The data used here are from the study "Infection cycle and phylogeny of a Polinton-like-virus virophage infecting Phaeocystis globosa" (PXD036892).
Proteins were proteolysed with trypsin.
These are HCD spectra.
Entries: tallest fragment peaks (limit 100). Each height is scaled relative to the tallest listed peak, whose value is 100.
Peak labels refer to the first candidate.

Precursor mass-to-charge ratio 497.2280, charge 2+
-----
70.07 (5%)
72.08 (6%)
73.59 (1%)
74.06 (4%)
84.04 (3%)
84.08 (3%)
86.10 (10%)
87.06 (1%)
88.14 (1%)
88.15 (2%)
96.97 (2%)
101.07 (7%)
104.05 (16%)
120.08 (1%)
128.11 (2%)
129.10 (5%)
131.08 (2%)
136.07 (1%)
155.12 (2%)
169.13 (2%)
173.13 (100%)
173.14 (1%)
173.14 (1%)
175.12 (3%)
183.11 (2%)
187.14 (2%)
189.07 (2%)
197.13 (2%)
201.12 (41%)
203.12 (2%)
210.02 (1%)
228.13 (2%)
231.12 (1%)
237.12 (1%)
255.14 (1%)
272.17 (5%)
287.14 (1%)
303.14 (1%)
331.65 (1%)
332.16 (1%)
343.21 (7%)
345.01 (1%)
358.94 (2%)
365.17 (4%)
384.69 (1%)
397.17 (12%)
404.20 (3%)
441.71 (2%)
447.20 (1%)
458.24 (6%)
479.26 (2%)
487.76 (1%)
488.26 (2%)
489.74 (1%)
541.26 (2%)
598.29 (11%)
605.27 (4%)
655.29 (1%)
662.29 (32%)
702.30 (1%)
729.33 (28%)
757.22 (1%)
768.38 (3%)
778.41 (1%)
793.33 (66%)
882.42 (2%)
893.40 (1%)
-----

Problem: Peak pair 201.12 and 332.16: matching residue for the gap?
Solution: The interval measures 131.04 and matches methionine (M), residue mass 131.04.

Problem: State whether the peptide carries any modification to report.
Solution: Yes. Reportable: oxidation on M5.

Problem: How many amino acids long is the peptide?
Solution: Peptide length = 9 residues.

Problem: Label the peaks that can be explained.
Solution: 175.12 is y1; 272.17 is y2; 343.21 is y3; 458.24 is y4; 605.27 is y5; 303.14 is y5(2+); 662.29 is y6; 331.65 is y6(2+); 793.33 is y7; 397.17 is y7(2+); 201.12 is b2; 332.16 is b3; 255.14 is y2-NH3; 598.29 is y6-CH4SO; 729.33 is y7-CH4SO; 365.17 is y7-CH4SO(2+); 183.11 is b2-H2O; 74.06 is a1; 173.13 is a2; 189.07 is internal-MG; 203.12 is internal-VM-CO; 231.12 is internal-VM; 70.07 is imm P; 72.08 is imm V; 104.05 is imm M

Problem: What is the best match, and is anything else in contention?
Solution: TVMGM(ox)DAPR (confident)

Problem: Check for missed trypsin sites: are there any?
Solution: Zero.

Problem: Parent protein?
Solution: GS catalytic domain-containing protein (PANT1444_LOCUS18548, A0A7S0NDI9, Phaeocystis antarctica), residues 11 to 19.